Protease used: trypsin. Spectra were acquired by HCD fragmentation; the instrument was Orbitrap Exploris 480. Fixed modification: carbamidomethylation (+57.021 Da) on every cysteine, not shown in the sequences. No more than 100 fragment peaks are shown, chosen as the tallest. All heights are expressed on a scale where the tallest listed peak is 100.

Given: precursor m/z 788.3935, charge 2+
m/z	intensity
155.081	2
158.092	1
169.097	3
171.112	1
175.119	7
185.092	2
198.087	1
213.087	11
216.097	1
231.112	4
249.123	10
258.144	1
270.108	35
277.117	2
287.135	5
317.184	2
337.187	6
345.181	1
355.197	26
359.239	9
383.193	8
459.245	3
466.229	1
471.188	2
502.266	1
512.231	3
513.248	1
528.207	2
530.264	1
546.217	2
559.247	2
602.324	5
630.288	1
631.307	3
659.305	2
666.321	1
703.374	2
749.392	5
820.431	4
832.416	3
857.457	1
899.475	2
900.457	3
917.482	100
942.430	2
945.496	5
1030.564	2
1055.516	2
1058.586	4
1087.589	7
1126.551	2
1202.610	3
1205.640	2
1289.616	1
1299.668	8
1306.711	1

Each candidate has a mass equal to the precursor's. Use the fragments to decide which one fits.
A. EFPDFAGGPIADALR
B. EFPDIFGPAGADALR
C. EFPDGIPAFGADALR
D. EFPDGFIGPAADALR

C, sequence EFPDGIPAFGADALR. The counts of b and y ions that match are 6 for A, 8 for B, 14 for C and 8 for D.

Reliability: high
Peaks accounted for:
y1 175.119
y3 359.239
y6 602.324
y7 749.392
y8 820.431
y9 917.482
y9²⁺ 459.245
y10 1030.564
y11 1087.589
y12 1202.610
y13 1299.668
b2 277.117
b5 546.217
b6 659.305
y1-NH3 158.092
y9-H2O 899.475
y9-NH3 900.457
b4-H2O 471.188
b5-H2O 528.207
a2 249.123
a6 631.307
int PA 169.097
int GI 171.112
int PD-CO 185.092
int PD 213.087
int PDG 270.108
int PDGI 383.193
int PAFGAD 559.247
Apparently also in the isolation window: GVNTFLLESVVGGER [z=2] - y7 703.374, y8 832.416, y9 945.496, y10 1058.586